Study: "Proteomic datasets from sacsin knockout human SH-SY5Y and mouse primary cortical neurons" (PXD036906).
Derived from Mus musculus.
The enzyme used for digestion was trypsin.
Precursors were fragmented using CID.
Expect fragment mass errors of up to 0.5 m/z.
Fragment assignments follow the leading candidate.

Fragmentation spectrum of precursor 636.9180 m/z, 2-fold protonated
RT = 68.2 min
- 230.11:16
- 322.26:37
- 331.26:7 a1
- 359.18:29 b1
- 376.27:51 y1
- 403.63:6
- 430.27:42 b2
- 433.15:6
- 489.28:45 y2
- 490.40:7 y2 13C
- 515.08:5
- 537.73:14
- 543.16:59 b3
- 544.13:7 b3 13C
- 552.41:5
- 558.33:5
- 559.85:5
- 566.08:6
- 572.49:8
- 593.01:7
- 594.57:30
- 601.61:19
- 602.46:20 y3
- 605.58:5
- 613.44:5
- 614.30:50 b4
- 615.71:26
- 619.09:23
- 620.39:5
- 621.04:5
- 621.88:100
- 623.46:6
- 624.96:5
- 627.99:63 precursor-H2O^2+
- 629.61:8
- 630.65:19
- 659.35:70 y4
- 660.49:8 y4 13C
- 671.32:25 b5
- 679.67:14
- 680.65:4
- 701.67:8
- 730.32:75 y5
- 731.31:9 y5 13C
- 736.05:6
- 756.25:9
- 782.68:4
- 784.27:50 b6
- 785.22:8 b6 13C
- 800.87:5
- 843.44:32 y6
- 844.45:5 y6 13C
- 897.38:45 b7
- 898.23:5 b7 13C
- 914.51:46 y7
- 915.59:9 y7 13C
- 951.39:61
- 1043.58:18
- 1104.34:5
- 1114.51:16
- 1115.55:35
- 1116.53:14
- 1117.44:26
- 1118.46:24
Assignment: [TMT6plex]-EALAGLLK[TMT6plex]
Certainty: near certain, 99%
Mods: a TMT 6/10/11-plex tag on the N-terminus and a TMT 6/10/11-plex tag on K8
Chemical formula: C53[13C]8H107N11[15N]2O15
Matched intensity: 55%
Bonds covered: 7 of 7
Species: Mus musculus
Measured neutral mass: 1271.821 Da